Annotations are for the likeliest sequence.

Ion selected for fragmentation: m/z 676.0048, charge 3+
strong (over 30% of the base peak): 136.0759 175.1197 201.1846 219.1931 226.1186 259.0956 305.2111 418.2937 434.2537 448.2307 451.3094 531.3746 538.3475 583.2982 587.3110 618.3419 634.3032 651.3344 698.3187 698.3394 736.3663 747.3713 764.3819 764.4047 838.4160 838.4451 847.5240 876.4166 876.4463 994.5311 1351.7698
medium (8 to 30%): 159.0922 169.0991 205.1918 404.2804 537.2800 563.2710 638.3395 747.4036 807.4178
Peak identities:
y1+ +R	175.1197
y3+ +SW	448.2307
b3+ +[iTRAQ8plex]-QAN	618.3419
b4+ +E	747.4036
b5+ +E	876.4463
Y immonium	136.0759
W immonium	159.0922
Potential peptides:
  [iTRAQ8plex]-QANEEYQILANSWR (fairly confident, 90%)
Molecular formula: C82[13C]7H136N25[15N]O28; Calculated monoisotopic mass: 2025.0223 Da; Error: -14.6 ppm; Share of listed intensity explained: 22%; Bond coverage: 5 of 13; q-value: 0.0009; Taxon: Felis catus; Residues the ladder does not order: Q1-N3, Y6-N11, S12-W13

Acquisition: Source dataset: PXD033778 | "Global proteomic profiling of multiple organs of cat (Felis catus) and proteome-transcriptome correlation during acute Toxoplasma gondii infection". The sample was obtained from Felis catus. Recorded for this sample: time: 7 days post-infection. Enzymatic digestion was performed using trypsin. Spectrometer: TripleTOF 5600.